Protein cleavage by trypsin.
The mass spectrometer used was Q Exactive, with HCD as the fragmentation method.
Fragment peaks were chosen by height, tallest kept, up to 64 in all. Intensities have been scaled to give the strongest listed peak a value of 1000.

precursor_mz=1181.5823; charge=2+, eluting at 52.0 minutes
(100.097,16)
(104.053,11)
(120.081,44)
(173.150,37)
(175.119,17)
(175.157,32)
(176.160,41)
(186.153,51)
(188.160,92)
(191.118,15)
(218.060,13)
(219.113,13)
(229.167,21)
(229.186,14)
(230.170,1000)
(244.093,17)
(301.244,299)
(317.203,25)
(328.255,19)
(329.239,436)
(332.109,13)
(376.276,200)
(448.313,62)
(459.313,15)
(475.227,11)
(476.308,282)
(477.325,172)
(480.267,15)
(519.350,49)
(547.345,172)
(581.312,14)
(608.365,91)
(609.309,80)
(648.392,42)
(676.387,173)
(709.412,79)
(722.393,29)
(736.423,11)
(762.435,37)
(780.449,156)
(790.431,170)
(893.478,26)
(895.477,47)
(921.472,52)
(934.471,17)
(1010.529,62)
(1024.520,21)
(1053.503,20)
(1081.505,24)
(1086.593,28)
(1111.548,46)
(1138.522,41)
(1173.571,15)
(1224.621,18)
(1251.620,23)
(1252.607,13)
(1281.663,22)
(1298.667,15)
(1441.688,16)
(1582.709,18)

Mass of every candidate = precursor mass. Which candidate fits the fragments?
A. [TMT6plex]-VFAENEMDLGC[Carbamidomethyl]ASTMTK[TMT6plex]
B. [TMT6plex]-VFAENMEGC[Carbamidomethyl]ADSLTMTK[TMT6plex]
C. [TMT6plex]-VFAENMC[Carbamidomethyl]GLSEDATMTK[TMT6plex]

C, sequence [TMT6plex]-VFAENMC[Carbamidomethyl]GLSEDATMTK[TMT6plex]. Matched ions (b and y): 9 for A, 11 for B and 19 for C.

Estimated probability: 0.99
Fragment annotation: 230.170 whole tag | 329.239 b_1 | 301.244 a_1 | 476.308 b_2 | 376.276 y_1 | 676.387 b_4 | 547.345 b_3 | 477.325 y_2 | 790.431 b_5 | 780.449 y_5 | 608.365 y_3 | 709.412 y_4 | 448.313 a_2 | 921.472 b_6 | 519.350 a_3 | 895.477 y_6 | 1111.548 y_8 | 120.081 Imm-F | 648.392 a_4 | 1138.522 b_8 | 762.435 y_5-H2O | 893.478 a_6 | 1081.505 b_7 | 1281.663 y_10 | 1024.520 y_7 | 1053.503 a_7 | 1582.709 b_12 | 244.093 int. EN | 1441.688 y_11 | 191.118 int. FA-CO | 459.313 y_2-H2O | 218.060 int. C[Carbamidomethyl]G | 332.109 int. SED | 219.113 int. FA | 104.053 Imm-M